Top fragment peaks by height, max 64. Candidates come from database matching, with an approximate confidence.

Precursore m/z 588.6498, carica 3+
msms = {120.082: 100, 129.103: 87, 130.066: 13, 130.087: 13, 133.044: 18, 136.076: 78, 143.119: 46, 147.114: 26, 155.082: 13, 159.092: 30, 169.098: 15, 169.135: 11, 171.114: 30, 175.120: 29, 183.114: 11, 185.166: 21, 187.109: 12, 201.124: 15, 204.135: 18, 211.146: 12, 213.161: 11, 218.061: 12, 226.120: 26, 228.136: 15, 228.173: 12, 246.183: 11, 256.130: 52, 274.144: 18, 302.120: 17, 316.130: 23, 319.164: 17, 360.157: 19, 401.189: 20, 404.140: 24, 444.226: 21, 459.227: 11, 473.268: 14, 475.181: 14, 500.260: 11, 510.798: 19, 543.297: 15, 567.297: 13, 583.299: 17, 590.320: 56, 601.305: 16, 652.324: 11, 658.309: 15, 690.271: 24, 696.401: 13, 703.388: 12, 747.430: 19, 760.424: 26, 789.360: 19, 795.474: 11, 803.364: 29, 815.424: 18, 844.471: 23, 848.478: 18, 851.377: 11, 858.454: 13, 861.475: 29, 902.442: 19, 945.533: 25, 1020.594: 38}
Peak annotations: 129.10 = y_1-18 | 143.12 = a_2 | 1020.59 = y_9 | 171.11 = b_2 | 159.09 = imm(W) | 147.11 = y_1 | 510.80 = y_9(2+) | 133.04 = imm(C(cam)) | 130.09 = y_1-17 | 696.40 = y_6 | 795.47 = y_7
ID: GLVC[Carbamidomethyl]GWAPQVEVLAHK, fairly high, 90%
Chemical formula: C80H126N22O21S
Intensity explained: 23%
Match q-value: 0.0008
Order not shown by the fragments: G1-L2, V3-A7, P8-Q9, E11-H15
Looks chimeric with: PGM[Oxidation]VVTFAPTGLTTEVK, 3+, precursor 588.65. Ions: 155.08 = b_2 | 246.18 = y_2 | 302.12 = b_3 | 401.19 = b_4 | 500.26 = b_5 | 601.31 = b_6 | 747.43 = y_7 | 848.48 = y_8 | 945.53 = y_9

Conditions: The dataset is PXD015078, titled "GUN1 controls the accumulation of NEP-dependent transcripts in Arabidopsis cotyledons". Source organism: Arabidopsis thaliana. Experimental condition: strain: Col-0; genotype: wild type; material: seedlings (cotyledons); treatment: none (no lincomycin); time: 6 days after sowing; extract: soluble protein fraction. The enzyme used for digestion was trypsin. Recorded on Q Exactive.